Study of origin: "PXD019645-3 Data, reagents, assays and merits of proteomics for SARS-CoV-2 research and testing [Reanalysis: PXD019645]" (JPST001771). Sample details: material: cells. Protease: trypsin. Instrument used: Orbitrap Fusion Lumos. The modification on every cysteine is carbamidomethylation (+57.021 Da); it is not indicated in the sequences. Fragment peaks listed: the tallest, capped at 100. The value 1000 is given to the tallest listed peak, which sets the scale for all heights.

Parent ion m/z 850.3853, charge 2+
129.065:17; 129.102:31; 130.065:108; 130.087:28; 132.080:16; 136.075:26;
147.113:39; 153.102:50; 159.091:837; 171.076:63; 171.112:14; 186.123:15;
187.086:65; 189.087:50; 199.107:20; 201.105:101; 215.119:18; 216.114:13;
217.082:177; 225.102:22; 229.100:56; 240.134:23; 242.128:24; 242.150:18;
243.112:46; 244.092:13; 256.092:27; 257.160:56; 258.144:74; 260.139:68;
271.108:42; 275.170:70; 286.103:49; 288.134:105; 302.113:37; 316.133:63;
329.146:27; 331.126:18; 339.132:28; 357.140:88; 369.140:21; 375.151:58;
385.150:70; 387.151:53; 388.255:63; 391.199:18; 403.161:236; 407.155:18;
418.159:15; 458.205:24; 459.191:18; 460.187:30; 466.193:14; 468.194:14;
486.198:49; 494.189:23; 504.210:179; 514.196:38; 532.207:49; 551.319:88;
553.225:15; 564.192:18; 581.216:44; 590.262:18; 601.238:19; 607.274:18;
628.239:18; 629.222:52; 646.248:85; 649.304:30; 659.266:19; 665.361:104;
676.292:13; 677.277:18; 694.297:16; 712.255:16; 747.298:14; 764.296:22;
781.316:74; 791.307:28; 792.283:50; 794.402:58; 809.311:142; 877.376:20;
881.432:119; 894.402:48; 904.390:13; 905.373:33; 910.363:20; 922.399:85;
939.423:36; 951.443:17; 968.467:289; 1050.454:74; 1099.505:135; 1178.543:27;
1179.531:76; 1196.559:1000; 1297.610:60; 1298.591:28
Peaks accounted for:
m/z 129.102: y1-H2O
m/z 130.087: y1-NH3
m/z 136.075: Y immonium
m/z 147.113: y1
m/z 159.091: W immonium
m/z 171.112: TP-CO internal
m/z 189.087: a2
m/z 199.107: TP internal
m/z 201.105: PM-CO internal
m/z 217.082: b2
m/z 229.100: PM internal
m/z 242.150: LQ internal
m/z 244.092: EN internal
m/z 257.160: y2-H2O
m/z 258.144: y2-NH3
m/z 260.139: WT-CO internal
m/z 275.170: y2
m/z 288.134: WT internal
m/z 302.113: DW internal
m/z 316.133: PMS internal
m/z 331.126: SEN internal
m/z 385.150: b3-H2O
m/z 388.255: y3
m/z 391.199: NYL internal
m/z 403.161: b3
m/z 407.155: ENY internal
m/z 418.159: SSEN internal
m/z 486.198: b4-H2O
m/z 494.189: SENY internal
m/z 504.210: b4
m/z 532.207: PMSSE internal
m/z 551.319: y4
m/z 646.248: PMSSEN internal
m/z 649.304: y11^2
m/z 665.361: y5
m/z 794.402: y6
m/z 881.432: y7
m/z 951.443: y8-NH3
m/z 968.467: y8
m/z 1099.505: y9
m/z 1178.543: y10-H2O
m/z 1179.531: y10-NH3
m/z 1196.559: y10
m/z 1297.610: y11
Call: TDWTPMSSENYLQK, almost certain
PTMs: none
Formula: C74H110N18O26S
Monoisotopic mass: 1698.7559 Da
Explained intensity: 70%
Backbone bonds with an ion: 12 of 13
Observed mass: 1698.756 Da